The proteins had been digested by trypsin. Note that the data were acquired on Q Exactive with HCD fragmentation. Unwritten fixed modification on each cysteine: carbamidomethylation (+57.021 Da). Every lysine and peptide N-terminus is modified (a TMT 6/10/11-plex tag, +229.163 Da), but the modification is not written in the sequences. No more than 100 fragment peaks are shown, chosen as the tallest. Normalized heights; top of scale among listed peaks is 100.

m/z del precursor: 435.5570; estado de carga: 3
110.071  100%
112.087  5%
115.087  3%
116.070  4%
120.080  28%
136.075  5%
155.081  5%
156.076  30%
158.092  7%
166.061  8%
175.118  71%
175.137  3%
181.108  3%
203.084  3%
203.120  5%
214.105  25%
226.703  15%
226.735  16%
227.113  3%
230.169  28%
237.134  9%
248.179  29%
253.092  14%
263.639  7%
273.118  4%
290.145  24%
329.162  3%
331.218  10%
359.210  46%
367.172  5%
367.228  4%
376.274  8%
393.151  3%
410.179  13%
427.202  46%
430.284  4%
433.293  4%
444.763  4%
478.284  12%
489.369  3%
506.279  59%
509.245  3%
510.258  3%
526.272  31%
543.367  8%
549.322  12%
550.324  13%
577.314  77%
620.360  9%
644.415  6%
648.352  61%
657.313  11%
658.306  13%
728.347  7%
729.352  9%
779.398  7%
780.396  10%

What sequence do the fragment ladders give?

From precursor m/z 435.5570 and charge 3+, the neutral mass comes to 1303.649 Da.

Stepping through the y ions from the C-terminus, beginning from water plus a proton (19.018):
y1 175.118: +156.100 = R
y2 290.145: +115.027 = D
y3 427.202: +137.057 = H
y4 526.272: +99.070 = V
y5 657.313: +131.041 = M
y6 728.347: +71.034 = A
Spacing between the final y ion and MH+: 576.31 = a gap of unknown composition

b series (read from the N-terminus; start 1.007, a proton):
b1 359.210: +358.203 = E with the terminal +229.16
b2 506.279: +147.069 = F
b3 577.314: +71.035 = A
b4 648.352: +71.038 = A
b5 779.398: +131.046 = M

The peptide assignment is EFAAMVHDR, for which the calculated mass is 1303.655 Da.

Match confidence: 0.99
Peak annotations:
Imm-H 110.07
b(3) 577.31
y(1) 175.12
b(4) 648.35
b(2) 506.28
y(3) 427.20
b(1) 359.21
y(4) 526.27
Imm-F 120.08
cleaved tag 230.17
y(3)++ 214.11
y(2) 290.15
int. HD 253.09
y(3)-NH3 410.18
a(3) 549.32
a(2) 478.28
y(5) 657.31
a(1) 331.22
a(4) 620.36
int. VH 237.13
y(4)++ 263.64
b(5) 779.40
y(1)-NH3 158.09
y(6) 728.35
Imm-R-NH3 112.09
y(2)-NH3 273.12
y(5)++ 329.16
y(4)-NH3 509.25
int. AM 203.08